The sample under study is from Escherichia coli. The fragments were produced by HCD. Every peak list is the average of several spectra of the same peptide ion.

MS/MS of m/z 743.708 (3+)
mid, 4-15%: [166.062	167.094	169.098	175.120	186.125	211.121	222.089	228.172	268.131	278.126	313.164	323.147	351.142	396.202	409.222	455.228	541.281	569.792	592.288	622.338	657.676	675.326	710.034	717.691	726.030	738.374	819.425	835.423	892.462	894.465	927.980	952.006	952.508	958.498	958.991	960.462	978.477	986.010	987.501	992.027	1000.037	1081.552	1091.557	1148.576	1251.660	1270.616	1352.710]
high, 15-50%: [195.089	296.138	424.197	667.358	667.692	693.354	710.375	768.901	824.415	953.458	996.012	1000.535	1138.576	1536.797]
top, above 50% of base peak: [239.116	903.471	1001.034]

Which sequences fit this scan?
THGQPATPSTIGKEMANVAYR (confidence 0.99)

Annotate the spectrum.
internal-HG-CO at 167.094, internal-PA at 169.098, y1 at 175.120, internal-GK at 186.125, internal-HG at 195.089, a2 at 211.121, b2 at 239.116, b3-H2O at 278.126, b3 at 296.138, internal-HGQ at 323.147, a4 at 396.202, y3 at 409.222, b4 at 424.197, y9 2+ at 541.281, y10 2+ at 569.792, b6 at 592.288, y5 at 622.338, b7-H2O at 675.326, y20 3+ at 710.034, y20 3+ isotope at 710.375, y15 2+ at 819.425, y7 at 824.415, y17-H2O 2+ at 894.465, y17 2+ at 903.471, y8 at 953.458, y18-H2O 2+ at 958.498, y18-NH3 2+ at 958.991, b10-H2O at 960.462, b10 at 978.477, y19-NH3 2+ at 987.501, y19 2+ at 996.012, y9 at 1081.552, b11 at 1091.557, y10 at 1138.576, b12 at 1148.576, y11 at 1251.660, y12 at 1352.710